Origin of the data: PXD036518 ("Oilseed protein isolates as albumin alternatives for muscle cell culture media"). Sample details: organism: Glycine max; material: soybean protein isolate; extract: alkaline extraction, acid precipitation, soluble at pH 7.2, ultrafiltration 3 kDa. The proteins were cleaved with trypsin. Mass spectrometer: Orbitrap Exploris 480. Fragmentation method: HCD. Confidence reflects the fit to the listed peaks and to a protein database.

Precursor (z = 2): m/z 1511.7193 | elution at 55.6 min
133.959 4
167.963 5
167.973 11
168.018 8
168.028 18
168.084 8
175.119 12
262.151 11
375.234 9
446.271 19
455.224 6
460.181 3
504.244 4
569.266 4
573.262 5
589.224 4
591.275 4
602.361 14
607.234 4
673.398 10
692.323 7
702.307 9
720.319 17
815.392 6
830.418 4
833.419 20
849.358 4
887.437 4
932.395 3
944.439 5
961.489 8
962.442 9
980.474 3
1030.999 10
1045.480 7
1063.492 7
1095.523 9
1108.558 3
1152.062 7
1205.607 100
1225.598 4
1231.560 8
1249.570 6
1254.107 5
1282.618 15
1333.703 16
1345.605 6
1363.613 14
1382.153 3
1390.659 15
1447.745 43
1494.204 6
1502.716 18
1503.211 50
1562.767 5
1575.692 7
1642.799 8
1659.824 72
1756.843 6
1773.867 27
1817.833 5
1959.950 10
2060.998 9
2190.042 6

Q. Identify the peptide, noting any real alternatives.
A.
1. IESEGGFIETWNPN(+0.98)NKPFQC(+57.02)AGVALSR | 98%

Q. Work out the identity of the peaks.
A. {"175.119": "y1", "262.151": "y2", "375.234": "y3", "446.271": "y4", "455.224": "PN(+0.98)NK internal", "602.361": "y6", "673.398": "y7", "692.323": "a7", "702.307": "b7-H2O", "720.319": "b7", "815.392": "b8-H2O", "830.418": "y15(2+)", "887.437": "y16(2+)", "944.439": "b9-H2O", "961.489": "y9", "962.442": "b9", "980.474": "y17(2+)", "1030.999": "y18(2+)", "1045.480": "b10-H2O", "1063.492": "b10", "1108.558": "y10", "1152.062": "y20(2+)", "1205.607": "y11", "1225.598": "y21(2+)", "1231.560": "b11-H2O", "1249.570": "b11", "1254.107": "y22(2+)", "1282.618": "y23(2+)", "1333.703": "y12", "1345.605": "b12-H2O", "1363.613": "b12", "1382.153": "y25-NH3(2+)", "1390.659": "y25(2+)", "1447.745": "y13", "1502.716": "p-H2O(2+)", "1503.211": "p-NH3(2+)", "1562.767": "y14", "1575.692": "b14", "1642.799": "y15-NH3", "1659.824": "y15", "1756.843": "y16-NH3", "1773.867": "y16", "1817.833": "b16", "1959.950": "y17", "2060.998": "y18"}

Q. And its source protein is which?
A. Glycinin G2 (GY2, P04405, Glycine max), residues 42 to 68 (other genes whose proteins hold it: 1).

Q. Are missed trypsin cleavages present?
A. There are none.